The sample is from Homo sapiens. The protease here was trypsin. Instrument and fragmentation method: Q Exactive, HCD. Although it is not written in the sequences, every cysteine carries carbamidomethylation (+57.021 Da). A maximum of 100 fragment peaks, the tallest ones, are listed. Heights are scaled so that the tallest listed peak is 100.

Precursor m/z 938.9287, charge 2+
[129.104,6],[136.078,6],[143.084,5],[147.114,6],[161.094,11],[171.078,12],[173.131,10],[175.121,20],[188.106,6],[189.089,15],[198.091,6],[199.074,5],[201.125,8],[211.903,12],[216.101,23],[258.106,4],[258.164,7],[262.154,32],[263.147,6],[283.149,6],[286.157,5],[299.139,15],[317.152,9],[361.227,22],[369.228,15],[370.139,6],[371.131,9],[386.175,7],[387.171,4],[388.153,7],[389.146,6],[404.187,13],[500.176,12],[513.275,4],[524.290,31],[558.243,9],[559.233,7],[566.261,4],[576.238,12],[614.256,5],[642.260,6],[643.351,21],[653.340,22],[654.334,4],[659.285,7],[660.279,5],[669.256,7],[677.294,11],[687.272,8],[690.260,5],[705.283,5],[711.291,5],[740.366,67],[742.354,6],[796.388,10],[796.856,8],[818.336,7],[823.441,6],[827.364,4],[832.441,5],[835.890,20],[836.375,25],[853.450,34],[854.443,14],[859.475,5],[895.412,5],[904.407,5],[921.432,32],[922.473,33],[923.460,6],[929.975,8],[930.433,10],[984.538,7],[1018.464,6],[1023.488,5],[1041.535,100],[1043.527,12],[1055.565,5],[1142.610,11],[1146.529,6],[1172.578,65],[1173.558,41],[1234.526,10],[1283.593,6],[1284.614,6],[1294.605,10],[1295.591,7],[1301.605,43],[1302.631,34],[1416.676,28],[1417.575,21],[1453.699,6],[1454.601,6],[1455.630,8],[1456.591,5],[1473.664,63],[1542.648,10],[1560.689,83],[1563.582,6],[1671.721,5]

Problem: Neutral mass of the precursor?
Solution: Evaluating 2 × (m/z − 1.00728) gives 1875.843 Da.

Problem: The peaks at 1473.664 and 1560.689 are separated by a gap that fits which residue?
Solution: Measured gap 87.025 versus residue mass 87.032: a match to serine (S).

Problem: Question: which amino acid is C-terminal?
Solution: That is arginine (R).

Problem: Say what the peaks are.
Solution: y1 at 175.12, y2 at 262.15, y3 at 361.23, y4 at 524.29, y5 at 653.34, y6 at 740.37, y7 at 853.45, y9 at 1041.54, y10 at 1172.58, y11 at 1301.61, y13 at 1473.66, y14 at 1560.69, b2 at 189.09, b3 at 317.15, b4 at 404.19, b6 at 576.24, b7 at 705.28, y8-H2O at 922.47, y8-NH3 at 923.46, y11-H2O at 1283.59, y15-NH3 at 1671.72, y15-H2O++ at 835.89, y15-NH3++ at 836.38, b2-H2O at 171.08, b3-H2O at 299.14, b4-H2O at 386.18, b7-H2O at 687.27, a2 at 161.09, SL-CO internal at 173.13, SQ-CO internal at 188.11, SQ-H2O internal at 198.09, SL internal at 201.13, SQ internal at 216.10, QSGD internal at 388.15, imm Y at 136.08

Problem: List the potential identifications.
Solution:
- TSQSGDEMTSLSEYVSR (confidence 99%)

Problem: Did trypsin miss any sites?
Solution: Missed cleavages: none.

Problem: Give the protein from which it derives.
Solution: Heat shock protein HSP 90-beta (HSP90AB1, P08238), residues 459 to 475.

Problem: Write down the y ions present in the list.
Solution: y1, y2, y3, y4, y5, y6, y7, y9, y10, y11, y13 and y14.

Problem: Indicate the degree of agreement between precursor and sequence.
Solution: +14.5 ppm, based on a calculated m/z of 938.9151.